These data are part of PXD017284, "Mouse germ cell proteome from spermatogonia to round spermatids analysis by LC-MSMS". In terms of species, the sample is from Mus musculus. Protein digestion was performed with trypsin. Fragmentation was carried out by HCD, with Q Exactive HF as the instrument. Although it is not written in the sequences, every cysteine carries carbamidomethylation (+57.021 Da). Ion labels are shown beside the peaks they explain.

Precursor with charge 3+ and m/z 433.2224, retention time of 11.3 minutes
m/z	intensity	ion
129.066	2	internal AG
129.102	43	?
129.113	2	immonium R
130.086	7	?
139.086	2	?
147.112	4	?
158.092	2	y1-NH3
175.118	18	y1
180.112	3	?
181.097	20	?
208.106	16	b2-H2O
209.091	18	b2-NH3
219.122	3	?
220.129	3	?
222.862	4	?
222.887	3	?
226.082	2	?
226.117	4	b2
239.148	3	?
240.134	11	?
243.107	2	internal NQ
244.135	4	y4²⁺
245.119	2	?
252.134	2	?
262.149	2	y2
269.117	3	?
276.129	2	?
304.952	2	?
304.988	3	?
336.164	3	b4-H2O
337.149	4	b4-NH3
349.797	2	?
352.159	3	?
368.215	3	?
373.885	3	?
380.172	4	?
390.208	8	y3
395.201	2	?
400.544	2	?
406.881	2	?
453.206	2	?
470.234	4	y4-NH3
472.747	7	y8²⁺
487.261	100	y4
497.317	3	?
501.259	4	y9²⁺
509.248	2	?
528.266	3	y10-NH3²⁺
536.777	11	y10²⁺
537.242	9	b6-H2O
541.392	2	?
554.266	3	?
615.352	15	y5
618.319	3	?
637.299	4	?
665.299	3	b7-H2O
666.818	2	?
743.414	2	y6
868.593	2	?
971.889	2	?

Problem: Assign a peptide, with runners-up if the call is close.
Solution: QPAGSNQKPQSR (confidence 99%)

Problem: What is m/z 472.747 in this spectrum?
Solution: The ion at m/z 472.747 is y8²⁺, corresponding to the last 8 residues (SNQKPQSR), charge 2+.

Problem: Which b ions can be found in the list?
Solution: b2.

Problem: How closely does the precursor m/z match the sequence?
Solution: The expected m/z is 433.2251, making the error -6.2 ppm.